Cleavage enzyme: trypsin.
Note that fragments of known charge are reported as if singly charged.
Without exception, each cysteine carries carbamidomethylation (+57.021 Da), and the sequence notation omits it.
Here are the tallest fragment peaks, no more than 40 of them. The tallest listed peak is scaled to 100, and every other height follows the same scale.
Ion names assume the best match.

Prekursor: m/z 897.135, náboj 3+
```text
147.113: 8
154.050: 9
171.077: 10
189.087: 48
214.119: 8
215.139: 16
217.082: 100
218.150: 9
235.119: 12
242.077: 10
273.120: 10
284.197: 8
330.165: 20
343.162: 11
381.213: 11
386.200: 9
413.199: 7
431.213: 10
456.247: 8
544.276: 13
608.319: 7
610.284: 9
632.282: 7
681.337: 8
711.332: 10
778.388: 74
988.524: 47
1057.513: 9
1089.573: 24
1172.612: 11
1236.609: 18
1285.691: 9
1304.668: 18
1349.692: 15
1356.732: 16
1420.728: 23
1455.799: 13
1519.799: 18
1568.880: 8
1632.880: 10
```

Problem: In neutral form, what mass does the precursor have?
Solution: 2688.383 Da, i.e. (m/z − 1.00728) × 3.

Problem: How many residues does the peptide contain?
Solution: Number of residues: 24.

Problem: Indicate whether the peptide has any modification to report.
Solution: Yes. To be listed: oxidation on M15.

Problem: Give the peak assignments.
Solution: 147.113 [y1] | 218.150 [y2] | 381.213 [y3] | 544.276 [y4] | 681.337 [y5] | 778.388 [y6] | 988.524 [y8] | 1089.573 [y9] | 1236.609 [y10] | 1349.692 [y11] | 1420.728 [y12] | 1519.799 [y13] | 1632.880 [y14] | 217.082 [b2] | 330.165 [b3] | 431.213 [b4] | 1057.513 [b10] | 1172.612 [y10-CH4SO] | 1285.691 [y11-CH4SO] | 1356.732 [y12-CH4SO] | 1455.799 [y13-CH4SO] | 1568.880 [y14-CH4SO] | 413.199 [b4-H2O] | 189.087 [a2] | 214.119 [NV internal] | 215.139 [LT internal] | 235.119 [PH internal] | 273.120 [TGN internal] | 284.197 [IVA internal] | 343.162 [ENV internal] | 456.247 [LENV internal] | 608.319 [PLPHY internal] | 632.282 [PHYYA internal]

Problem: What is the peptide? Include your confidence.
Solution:
#1 SELTGNLENVIVALM[+15.9949]TPLPHYYAK (99%)

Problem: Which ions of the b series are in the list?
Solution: b2, b3, b4 and b10.

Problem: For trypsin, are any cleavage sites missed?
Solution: No site was missed.

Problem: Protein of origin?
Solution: Annexin (LOC118278138, A0A9R0DZT6, Spodoptera frugiperda), residues 77 to 100.

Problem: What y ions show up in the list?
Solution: y1, y2, y3, y4, y5, y6, y8, y9, y10, y11, y12, y13 and y14.